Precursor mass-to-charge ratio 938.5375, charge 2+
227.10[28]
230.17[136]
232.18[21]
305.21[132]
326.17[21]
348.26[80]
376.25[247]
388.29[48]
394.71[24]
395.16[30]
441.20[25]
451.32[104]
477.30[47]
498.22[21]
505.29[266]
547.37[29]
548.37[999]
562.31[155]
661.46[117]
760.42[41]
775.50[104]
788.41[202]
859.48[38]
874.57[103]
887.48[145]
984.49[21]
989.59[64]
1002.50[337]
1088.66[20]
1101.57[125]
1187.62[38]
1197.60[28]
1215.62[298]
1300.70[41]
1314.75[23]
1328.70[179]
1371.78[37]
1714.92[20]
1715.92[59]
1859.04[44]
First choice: [+304.2071]-AEGPEVDVNLPK[+304.2071]
Match confidence: secure
Next best: n/a
Chemical formula: C71[13C]14H140N16[15N]4O26; Intensity explained: 90%; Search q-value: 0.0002; From protein: AHNAK nucleoprotein (Ahnak, E9Q616); Measured neutral mass: 1875.060 Da; Residues the ladder does not order: P4-E5
Interpreted peaks: y1 at 451.32, y2 at 548.37, y3 at 661.46, y4 at 775.50, y5 at 874.57, y6 at 989.59, y7 at 1088.66, y9 at 1314.75, y10 at 1371.78, b1 at 376.25, b2 at 505.29, b3 at 562.31, b5 at 788.41, b6 at 887.48, b7 at 1002.50, b8 at 1101.57, b9 at 1215.62, b10 at 1328.70, b7-H2O at 984.49, b9-H2O at 1197.60, a1 at 348.26, a2 at 477.30, a5 at 760.42, a6 at 859.48, a9 at 1187.62, a10 at 1300.70, int. PE at 227.10, int. PEV at 326.17, int. PEVD at 441.20, cleaved tag at 305.21

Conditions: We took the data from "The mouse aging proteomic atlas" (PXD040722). Sample species: Mus musculus. Conditions of this sample: strain: C57BL/6J; genotype: wild type; mixed in run: ages 6, 15, 24 and 30 months. Proteolysis: trypsin. Which instrument? Orbitrap Fusion Lumos.